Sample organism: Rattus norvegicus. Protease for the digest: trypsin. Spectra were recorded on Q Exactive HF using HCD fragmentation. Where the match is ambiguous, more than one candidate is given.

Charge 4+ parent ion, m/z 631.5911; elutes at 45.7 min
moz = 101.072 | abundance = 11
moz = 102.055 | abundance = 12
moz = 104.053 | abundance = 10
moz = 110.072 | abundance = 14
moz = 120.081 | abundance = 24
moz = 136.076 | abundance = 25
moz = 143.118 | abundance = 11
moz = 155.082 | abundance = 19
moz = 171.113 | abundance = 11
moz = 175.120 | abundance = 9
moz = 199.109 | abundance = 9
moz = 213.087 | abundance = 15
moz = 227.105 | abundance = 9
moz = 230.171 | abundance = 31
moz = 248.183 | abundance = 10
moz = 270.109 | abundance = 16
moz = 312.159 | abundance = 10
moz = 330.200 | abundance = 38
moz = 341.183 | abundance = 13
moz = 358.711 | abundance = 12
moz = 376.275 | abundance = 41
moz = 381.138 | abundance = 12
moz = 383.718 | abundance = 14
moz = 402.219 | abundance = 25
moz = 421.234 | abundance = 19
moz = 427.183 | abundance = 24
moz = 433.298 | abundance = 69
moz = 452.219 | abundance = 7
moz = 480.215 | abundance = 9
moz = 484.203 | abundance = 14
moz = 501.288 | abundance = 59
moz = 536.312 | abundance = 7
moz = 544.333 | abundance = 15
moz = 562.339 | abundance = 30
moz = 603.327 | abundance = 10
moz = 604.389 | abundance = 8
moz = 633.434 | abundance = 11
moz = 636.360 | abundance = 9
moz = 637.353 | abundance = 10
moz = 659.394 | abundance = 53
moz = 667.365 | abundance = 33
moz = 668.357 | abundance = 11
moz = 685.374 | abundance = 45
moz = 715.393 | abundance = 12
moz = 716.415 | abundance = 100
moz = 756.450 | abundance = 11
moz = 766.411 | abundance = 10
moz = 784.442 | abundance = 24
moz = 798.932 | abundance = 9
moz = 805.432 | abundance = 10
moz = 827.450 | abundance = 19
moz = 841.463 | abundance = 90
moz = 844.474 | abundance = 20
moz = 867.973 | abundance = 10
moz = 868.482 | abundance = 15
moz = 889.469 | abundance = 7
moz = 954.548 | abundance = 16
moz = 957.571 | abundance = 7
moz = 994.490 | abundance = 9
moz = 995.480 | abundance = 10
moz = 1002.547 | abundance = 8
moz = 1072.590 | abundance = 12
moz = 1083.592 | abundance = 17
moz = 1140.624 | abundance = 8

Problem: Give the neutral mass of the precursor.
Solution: Result 2522.335 Da; calc: (m/z − 1.00728) × 4.

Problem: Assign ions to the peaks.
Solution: 101.072 Imm-Q | 102.055 Imm-E | 143.118 GL-CO internal | 155.082 GP internal | 171.113 GL internal | 199.109 PE-CO internal | 213.087 PD internal | 227.105 PE internal | 230.171 tag ion | 270.109 GPD internal | 312.159 DVP internal | 330.200 y4++ | 341.183 PSVG internal | 358.711 y5++ | 376.275 y1 | 402.219 b2 | 427.183 PDVD internal | 433.298 y2 | 501.288 b3 | 544.333 y3-H2O | 562.339 y3 | 659.394 y4 | 667.365 b5-H2O | 685.374 b5 | 716.415 y5 | 756.450 a6 | 784.442 b6 | 827.450 y6-NH3 | 841.463 b7 | 844.474 y6 | 954.548 b8 | 1072.590 y8 | 1083.592 b9

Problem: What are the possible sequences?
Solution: [TMT6plex]-GDVPSVGLEGPDVDLQGPEGK[TMT6plex], probability 0.99